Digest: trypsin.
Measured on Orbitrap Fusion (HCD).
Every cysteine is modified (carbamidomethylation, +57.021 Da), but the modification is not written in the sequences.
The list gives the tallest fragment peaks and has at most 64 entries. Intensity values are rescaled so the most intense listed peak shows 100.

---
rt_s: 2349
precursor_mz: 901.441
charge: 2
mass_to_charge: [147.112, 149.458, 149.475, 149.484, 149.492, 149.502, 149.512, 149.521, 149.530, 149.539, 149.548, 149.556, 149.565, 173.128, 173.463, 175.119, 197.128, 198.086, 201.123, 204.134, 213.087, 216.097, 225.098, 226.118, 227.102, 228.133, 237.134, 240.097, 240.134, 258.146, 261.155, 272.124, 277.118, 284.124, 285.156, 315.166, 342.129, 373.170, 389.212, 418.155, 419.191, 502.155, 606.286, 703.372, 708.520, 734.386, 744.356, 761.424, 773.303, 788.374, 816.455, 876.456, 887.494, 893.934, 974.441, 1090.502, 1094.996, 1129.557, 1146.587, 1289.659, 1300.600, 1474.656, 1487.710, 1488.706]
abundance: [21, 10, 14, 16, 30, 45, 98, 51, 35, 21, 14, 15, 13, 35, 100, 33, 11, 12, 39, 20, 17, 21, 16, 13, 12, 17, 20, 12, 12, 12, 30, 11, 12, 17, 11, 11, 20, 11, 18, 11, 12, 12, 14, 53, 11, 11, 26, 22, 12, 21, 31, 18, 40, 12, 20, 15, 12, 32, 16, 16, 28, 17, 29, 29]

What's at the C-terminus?
K, that is, lysine.

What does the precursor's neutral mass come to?
1800.867 Da, where the mass equals 2 times (m/z − 1.00728).

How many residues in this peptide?
A total of 18 residues.

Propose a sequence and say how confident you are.
SLNPDECVALGASVQGGK
Confidence: 99%

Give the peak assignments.
  147.112 y1
  204.134 y2
  261.155 y3
  389.212 y4
  703.372 y8
  816.455 y9
  887.494 y10
  1146.587 y12
  1487.710 y15
  744.356 y15++
  201.123 b2
  315.166 b3
  1129.557 y12-NH3
  173.128 a2
  198.086 internal-GAS-H2O
  216.097 internal-GAS
  240.134 internal-ASV-H2O
  258.146 internal-ASV
  285.156 internal-VQG
  342.129 internal-PDE
  502.155 internal-PDEC
  1488.706 y15 isotope

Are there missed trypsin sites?
None.

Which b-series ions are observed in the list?
b2 and b3.